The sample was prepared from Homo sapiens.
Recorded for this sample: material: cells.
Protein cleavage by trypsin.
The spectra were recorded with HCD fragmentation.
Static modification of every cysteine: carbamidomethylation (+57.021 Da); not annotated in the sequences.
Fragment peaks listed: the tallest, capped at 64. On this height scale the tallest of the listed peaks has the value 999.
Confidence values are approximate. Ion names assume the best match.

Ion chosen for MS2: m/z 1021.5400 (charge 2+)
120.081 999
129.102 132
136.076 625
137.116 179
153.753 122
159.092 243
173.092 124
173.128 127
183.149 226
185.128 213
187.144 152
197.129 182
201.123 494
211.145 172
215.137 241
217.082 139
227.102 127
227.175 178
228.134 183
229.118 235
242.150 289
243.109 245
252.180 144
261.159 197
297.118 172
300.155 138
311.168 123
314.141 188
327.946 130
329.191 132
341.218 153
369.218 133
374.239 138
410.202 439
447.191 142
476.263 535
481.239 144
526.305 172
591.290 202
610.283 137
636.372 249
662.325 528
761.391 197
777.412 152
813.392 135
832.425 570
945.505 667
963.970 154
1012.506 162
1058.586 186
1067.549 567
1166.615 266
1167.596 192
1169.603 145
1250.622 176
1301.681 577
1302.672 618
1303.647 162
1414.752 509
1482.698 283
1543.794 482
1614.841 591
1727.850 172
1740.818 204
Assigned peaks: 329.191 [y3 +GPR], 476.263 [y4 +F], 591.290 [y5 +D], 662.325 [y6 +A], 761.391 [y7 +V], 832.425 [y8 +A], 945.505 [y9 +L], 1058.586 [y10 +L], 1301.681 [y12 +DQ], 1414.752 [y13 +L], 1543.794 [y14 +E], 1614.841 [y15 +A], 243.109 [b3 +GNA], 314.141 [b4 +A], 1169.603 [y11-NH3], 297.118 [b4-NH3], 410.202 [b5-NH3], 481.239 [b6-NH3], 610.283 [b7-NH3], 1012.506 [precursor-NH3++], 185.128 [int AL], 201.123 [int LD-CO], 227.175 [int LL], 229.118 [int LD], 242.150 [int QL], 120.081 [imm F]
Possible sequences:
- GNAALAELDQLLAVADFGPR isolated at M+1	very likely
Modified residues: none; Chemical formula: C90H145N25O29; Bonds covered: 14 of 19; Taxon: Homo sapiens